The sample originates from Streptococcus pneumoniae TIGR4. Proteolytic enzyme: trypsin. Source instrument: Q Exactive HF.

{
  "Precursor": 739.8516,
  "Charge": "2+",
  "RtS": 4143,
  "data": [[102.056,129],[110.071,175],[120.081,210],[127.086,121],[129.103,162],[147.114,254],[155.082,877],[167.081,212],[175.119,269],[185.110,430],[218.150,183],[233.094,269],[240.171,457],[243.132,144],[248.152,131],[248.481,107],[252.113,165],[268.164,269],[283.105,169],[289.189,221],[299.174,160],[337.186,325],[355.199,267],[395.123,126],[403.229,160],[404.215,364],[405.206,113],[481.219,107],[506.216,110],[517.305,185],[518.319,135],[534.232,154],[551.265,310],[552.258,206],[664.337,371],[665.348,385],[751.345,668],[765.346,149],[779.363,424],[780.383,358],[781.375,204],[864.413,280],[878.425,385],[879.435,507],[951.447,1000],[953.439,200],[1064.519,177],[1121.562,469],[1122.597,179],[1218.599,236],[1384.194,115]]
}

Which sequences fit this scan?
EMPGISISTSWDR
Certainty: confident

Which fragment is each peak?
- y1, 175.119
- y6, 751.345
- y7, 864.413
- y8, 951.447
- y9, 1064.519
- y10, 1121.562
- y11, 1218.599
- a1, 102.056
- a2, 233.094
- int. PGI, 268.164

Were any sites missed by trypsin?
No.